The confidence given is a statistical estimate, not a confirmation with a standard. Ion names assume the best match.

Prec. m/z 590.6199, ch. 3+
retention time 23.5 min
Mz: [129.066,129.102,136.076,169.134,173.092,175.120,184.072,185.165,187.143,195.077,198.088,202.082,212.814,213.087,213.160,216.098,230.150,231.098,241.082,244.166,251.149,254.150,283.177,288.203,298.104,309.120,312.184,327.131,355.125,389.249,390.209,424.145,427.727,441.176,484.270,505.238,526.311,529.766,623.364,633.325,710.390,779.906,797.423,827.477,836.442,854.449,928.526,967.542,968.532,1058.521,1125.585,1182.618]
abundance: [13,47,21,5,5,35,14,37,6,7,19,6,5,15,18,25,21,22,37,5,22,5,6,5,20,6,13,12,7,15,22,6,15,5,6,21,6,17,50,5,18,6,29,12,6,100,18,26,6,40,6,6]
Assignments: y(1) at 175.120, y(2) at 288.203, y(3) at 389.249, y(4) at 526.311, y(5) at 623.364, y(5)^2 at 312.184, y(6) at 710.390, y(7) at 797.423, y(8) at 854.449, y(8)^2 at 427.727, y(9) at 967.542, y(9)^2 at 484.270, y(11) at 1125.585, y(12) at 1182.618, y(7)-H2O^2 at 390.209, y(8)-H2O at 836.442, b(2)-H2O at 241.082, b(3)-H2O at 298.104, b(4)-H2O at 355.125, a(2) at 231.098, internal-GGS-H2O at 184.072, internal-SQ-H2O at 198.088, internal-GGS at 202.082, internal-SQ at 216.098
Match: EEGGSQGGTLGSSPHTIR [0.99]
Mods: none | Molecular formula: C71H116N24O29 | Error: +2.2 ppm | Matched intensity: 57% | Bonds covered: 11 of 17 | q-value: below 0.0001 | Observed mass: 1768.838 Da | Order not fixed by the main ion series: E1-Q6, G8-T9

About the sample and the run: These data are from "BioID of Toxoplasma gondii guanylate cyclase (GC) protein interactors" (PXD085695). Sample origin: Toxoplasma gondii RH. The sample: strain: RH; material: tachyzoites (purified from human foreskin fibroblasts); treatment: biotin 160 µM; time: 18 h; medium: D10 medium on human foreskin fibroblasts; extract: streptavidin pull-down of biotinylated proteins, on-bead trypsin digest. The digesting enzyme was trypsin. The measurements were made on Q Exactive.